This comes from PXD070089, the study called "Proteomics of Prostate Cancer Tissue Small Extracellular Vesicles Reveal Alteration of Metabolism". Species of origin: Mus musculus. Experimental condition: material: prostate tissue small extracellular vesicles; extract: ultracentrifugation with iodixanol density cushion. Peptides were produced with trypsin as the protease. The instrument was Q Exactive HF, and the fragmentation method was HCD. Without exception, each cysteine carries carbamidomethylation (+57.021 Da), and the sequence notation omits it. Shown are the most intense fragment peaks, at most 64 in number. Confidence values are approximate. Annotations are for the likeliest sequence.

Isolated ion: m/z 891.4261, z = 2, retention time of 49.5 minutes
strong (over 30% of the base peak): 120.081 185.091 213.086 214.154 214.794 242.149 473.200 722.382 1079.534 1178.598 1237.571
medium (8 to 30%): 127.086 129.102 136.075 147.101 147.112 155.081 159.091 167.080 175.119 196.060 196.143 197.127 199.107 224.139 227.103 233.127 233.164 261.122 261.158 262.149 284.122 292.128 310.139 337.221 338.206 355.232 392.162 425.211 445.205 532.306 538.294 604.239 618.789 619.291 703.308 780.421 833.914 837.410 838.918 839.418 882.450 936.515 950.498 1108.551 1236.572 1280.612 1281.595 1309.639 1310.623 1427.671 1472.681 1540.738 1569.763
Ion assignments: y1 (175.119), y3 (425.211), y6 (722.382), y7 (837.410), y8 (950.498), y9 (1079.534), y10 (1178.598), y11 (1309.639), y12 (1472.681), y13 (1569.763), y14++ (833.914), b2 (213.086), b3 (310.139), b4 (473.200), b5 (604.239), b6 (703.308), b3-H2O (292.128), a2 (185.091), a4 (445.205), internal PYM (392.162), immonium Y (136.075)
Peptide candidates:
* DPPYMVELDPVTSYR (99%)
Modified residues: none; Formula: C80H120N18O26S; Calculated mass: 1780.8342 Da; Precursor error: +1.9 ppm; Share of listed intensity explained: 39%; Cleavages seen: 11 of 14; Source protein: Protein-glutamine gamma-glutamyltransferase 4 (Tgm4, Q8BZH1); Position in protein: 67-81; Neutral mass: 1780.838 Da
Probably mixed in: QILFGDGDGVTFSNLAK [z=2] - y1 (147.112), b2 (242.149), b3 (355.232), y5 (532.306), y7 (780.421), y9 (936.515), y13 (1280.612), y14 (1427.671)